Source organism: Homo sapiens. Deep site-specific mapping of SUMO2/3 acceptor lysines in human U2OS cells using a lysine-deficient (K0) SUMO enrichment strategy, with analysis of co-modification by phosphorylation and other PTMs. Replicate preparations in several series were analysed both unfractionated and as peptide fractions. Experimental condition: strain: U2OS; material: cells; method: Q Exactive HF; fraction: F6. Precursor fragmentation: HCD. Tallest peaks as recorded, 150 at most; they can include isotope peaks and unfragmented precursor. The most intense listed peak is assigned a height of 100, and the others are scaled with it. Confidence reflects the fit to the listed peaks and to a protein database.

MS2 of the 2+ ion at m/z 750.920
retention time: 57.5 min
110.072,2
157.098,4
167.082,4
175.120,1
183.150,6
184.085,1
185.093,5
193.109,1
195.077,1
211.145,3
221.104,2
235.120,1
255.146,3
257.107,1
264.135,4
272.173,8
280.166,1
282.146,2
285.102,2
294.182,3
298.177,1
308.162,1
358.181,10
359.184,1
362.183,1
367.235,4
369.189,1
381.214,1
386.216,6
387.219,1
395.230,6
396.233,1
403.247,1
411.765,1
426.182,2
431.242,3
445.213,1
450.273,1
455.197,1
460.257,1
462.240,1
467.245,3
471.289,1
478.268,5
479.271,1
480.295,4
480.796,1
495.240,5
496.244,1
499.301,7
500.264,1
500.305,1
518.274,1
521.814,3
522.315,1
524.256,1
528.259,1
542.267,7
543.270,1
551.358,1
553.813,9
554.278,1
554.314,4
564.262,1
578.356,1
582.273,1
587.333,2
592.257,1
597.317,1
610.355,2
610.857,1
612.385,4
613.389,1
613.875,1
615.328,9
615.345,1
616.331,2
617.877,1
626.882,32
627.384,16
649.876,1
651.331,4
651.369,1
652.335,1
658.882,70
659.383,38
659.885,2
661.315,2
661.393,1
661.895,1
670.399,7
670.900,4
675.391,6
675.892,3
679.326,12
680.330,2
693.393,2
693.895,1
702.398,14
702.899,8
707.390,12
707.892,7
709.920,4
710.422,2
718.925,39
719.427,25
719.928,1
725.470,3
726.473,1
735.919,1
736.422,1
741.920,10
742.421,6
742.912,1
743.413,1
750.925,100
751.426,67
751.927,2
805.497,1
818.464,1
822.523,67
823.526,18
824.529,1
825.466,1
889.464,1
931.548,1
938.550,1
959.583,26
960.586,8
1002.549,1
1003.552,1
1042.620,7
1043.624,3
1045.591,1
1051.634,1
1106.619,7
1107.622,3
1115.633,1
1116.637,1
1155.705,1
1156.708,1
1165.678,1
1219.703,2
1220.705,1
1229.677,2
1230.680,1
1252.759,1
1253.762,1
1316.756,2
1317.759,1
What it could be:
1. PSPIM[Oxidation]HPLILNPR, probable, 90%
Modified residues: oxidation on M5
Protein match: Transcription factor ETV6 (ETV6, P41212)
Protein positions: 270-282
Stretches of unproven order: none
Identified fragments: 750.925 parent 2+; 658.882 y11 2+; 822.523 y7; 751.426 parent 2+ iso1; 718.925 parent-CH4SO 2+; 659.383 y11 2+ iso1; 626.882 y11-CH4SO 2+; 959.583 y8; 719.427 parent-CH4SO 2+ iso1; 823.526 y7 iso1; 627.384 y11-CH4SO 2+ iso1; 702.398 y12 2+; 679.326 b6; 741.920 parent-H2O 2+; 358.181 PIM[Oxidation] internal; 553.813 y9 2+; 615.328 b6-CH4SO; 702.899 y12 2+ iso1; 960.586 y8 iso1; 272.173 y2; 670.399 y12-CH4SO 2+; 1042.620 y9-CH4SO; 1106.619 y9; 542.267 b5; 499.301 y4; 395.230 b4; 742.421 parent-H2O 2+ iso1; 386.216 y3; 183.150 PI-CO internal; 185.093 b2; 495.240 PIM[Oxidation]H internal; 478.268 b5-CH4SO; 264.135 b3-H2O; 612.385 y5; 651.331 a6; 367.235 a4; 480.295 y8 2+; 167.082 b2-H2O; 670.900 y12-CH4SO 2+ iso1; 157.098 a2; 554.314 y9 2+ iso1; 211.145 PI internal; 521.814 y9-CH4SO 2+; 1107.622 y9 iso1; 725.470 y6; 255.146 y2-NH3; 1043.624 y9-CH4SO iso1; 693.393 y12-H2O 2+; 751.927 parent 2+ iso2; 680.330 b6 iso1; 282.146 b3; 110.072 imm H; 610.355 y10 2+; 1316.756 y11; 1229.677 b11; 285.102 M[Oxidation]H internal; 661.315 b6-H2O; 1219.703 y10; 616.331 b6-CH4SO iso1; 659.885 y11 2+ iso2; 1252.759 y11-CH4SO; 445.213 SPIM[Oxidation] internal; 693.895 y12-H2O 2+ iso1; 369.189 y3-NH3; 524.256 b5-H2O; 1002.549 b9; 175.120 y1; 1115.633 b10; 522.315 y9-CH4SO 2+ iso1; 480.796 y8 2+ iso1; 280.166 SPI-H2O internal; 1155.705 y10-CH4SO; 719.928 parent-CH4SO 2+ iso2; 298.177 SPI internal; 257.107 M[Oxidation]H-CO internal; 543.270 b5 iso1; 889.464 b8; 411.765 y7 2+; 235.120 HP internal; 1230.680 b11 iso1; 1165.678 b11-CH4SO; 1317.759 y11 iso1; 359.184 PIM[Oxidation] internal iso1; 652.335 a6 iso1; 578.356 y10-CH4SO 2+; 613.389 y5 iso1; 1220.705 y10 iso1; 1051.634 b10-CH4SO; 938.550 b9-CH4SO; 1253.762 y11-CH4SO iso1; 500.305 y4 iso1; 615.345 b11 2+; 805.497 y7-NH3; 726.473 y6 iso1; 496.244 PIM[Oxidation]H internal iso1; 396.233 b4 iso1; 610.857 y10 2+ iso1; 1003.552 b9 iso1; 387.219 y3 iso1; 825.466 b8-CH4SO; 551.358 PLILN internal; 479.271 b5-CH4SO iso1; 1156.708 y10-CH4SO iso1; 1116.637 b10 iso1; 824.529 y7 iso2